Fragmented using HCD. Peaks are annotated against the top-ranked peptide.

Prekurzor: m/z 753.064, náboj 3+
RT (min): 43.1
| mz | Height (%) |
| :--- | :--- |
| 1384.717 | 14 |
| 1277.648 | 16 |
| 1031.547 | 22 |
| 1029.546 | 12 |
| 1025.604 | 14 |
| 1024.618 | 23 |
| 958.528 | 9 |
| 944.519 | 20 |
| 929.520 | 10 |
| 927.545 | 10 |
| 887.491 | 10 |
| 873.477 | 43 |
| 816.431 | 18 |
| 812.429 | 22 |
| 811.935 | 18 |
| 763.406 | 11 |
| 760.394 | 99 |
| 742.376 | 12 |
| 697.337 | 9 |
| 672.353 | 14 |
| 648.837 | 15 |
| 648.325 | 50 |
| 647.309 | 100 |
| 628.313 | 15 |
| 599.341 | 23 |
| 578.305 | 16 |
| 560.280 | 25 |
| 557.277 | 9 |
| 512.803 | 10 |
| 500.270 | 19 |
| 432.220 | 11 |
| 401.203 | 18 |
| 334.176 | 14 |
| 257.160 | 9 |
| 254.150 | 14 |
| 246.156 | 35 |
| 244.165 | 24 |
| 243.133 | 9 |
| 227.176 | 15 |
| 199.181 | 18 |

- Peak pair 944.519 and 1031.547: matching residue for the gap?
  With a residue mass of 87.032, serine (S) matches the gap of 87.028.

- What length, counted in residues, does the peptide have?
  It has 22 residues.

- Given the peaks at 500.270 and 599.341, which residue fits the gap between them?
  The residue mass of valine (V) is 99.068, which matches the gap of 99.071.

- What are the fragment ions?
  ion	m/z
y2	246.156
y4	432.220
y5	560.280
y6	647.309
y7	760.394
y8	873.477
y9	944.519
y10	1031.547
b4	401.203
b5	500.270
b6	599.341
b11++	578.305
b14	1384.717
y7-H2O	742.376
b3-H2O	254.150
a3	244.165
internal IL-CO	199.181
internal IL	227.176
internal IE	243.133

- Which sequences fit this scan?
  ASIEVVKPMEAASAILSQADAR
Estimated probability: 0.99

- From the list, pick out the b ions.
  b4, b5, b6, b11 and b14.

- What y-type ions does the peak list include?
  y2, y4, y5, y6, y7, y8, y9 and y10.